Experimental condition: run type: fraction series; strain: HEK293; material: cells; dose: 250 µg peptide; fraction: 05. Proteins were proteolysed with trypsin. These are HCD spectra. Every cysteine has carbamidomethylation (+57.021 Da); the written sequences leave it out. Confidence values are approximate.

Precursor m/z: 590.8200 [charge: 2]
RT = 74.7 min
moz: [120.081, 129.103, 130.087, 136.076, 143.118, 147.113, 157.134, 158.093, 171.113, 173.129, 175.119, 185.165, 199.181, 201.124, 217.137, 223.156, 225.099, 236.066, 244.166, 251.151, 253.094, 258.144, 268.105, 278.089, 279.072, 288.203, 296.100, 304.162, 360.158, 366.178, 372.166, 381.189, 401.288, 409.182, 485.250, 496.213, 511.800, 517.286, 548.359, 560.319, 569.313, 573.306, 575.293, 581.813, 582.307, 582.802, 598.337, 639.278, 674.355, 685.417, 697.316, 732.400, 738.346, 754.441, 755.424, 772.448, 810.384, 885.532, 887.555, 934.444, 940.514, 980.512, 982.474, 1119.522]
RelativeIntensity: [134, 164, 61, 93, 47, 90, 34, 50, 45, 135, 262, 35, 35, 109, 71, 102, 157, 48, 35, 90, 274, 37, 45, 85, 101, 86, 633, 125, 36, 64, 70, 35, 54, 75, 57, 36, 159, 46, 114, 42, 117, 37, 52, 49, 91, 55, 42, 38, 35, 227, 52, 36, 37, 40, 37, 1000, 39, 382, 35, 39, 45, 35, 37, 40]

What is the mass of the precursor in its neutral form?
Result 1179.625 Da; calc: (m/z − 1.00728) × 2.

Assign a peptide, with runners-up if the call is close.
[+43.0058]-DHISHFILR
Match probability: 90%
Other contenders: n/a

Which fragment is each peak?
175.119 → y1
288.203 → y2
401.288 → y3
548.359 → y4
685.417 → y5
772.448 → y6
885.532 → y7
511.800 → y8 2+
296.100 → b2
409.182 → b3
496.213 → b4
158.093 → y1-NH3
754.441 → y6-H2O
755.424 → y6-NH3
278.089 → b2-H2O
268.105 → a2
381.189 → a3
581.813 → precursor-H2O 2+
582.307 → precursor-NH3 2+
173.129 → int(IS-CO)
201.124 → int(IS)
223.156 → int(HI-CO)
225.099 → int(SH)
251.151 → int(HI)
372.166 → int(SHF)
485.250 → int(ISHF)
120.081 → imm(F)

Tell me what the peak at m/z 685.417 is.
m/z 685.417 corresponds to y5, i.e. the last 5 residues (HFILR), charge 1+.

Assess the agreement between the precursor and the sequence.
Using the theoretical m/z of 590.8147, one obtains an error of +8.9 ppm.